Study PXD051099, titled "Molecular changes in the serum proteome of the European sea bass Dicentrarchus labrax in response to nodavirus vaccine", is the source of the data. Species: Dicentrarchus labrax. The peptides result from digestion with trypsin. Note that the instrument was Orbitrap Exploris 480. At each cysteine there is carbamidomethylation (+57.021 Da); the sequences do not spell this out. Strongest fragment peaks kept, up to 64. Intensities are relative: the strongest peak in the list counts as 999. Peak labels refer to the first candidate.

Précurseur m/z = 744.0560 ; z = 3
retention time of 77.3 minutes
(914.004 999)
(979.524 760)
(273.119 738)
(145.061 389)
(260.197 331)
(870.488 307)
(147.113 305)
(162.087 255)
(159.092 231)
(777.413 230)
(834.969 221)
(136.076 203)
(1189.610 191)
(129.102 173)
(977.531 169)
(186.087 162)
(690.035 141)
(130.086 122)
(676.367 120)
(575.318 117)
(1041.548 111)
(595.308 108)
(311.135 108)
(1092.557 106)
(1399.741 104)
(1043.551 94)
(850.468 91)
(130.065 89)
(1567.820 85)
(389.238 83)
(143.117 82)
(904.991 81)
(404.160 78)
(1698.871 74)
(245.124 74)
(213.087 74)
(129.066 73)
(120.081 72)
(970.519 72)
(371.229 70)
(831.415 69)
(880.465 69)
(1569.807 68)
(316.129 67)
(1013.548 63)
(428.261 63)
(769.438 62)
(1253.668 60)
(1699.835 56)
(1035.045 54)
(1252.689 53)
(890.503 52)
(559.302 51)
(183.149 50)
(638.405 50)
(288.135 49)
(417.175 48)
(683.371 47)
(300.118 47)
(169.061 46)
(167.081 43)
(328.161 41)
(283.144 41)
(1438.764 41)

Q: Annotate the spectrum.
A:
147.113 y1
260.197 y2
389.238 y3
575.318 y4
676.367 y5
777.413 y6
890.503 y7
977.531 y8
1092.557 y9
1189.610 y10
595.308 y10 2+
1399.741 y12
834.969 y14 2+
870.488 y15 2+
914.004 y16 2+
979.524 y17 2+
1043.551 y18 2+
145.061 b2
273.119 b3
404.160 b4
831.415 b8
1041.548 b10
129.102 y1-H2O
130.086 y1-NH3
371.229 y3-H2O
904.991 y16-H2O 2+
970.519 y17-H2O 2+
1035.045 y18-NH3 2+
245.124 a3
186.087 int. GQ
213.087 int. PD
288.135 int. TW
300.118 int. PDS
316.129 int. WE
417.175 int. TWE
428.261 int. SAIR
159.092 imm W

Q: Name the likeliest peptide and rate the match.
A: SGQMSAIRPLPDSLTTWEIK
Confidence in the match: confident
Other possibilities: -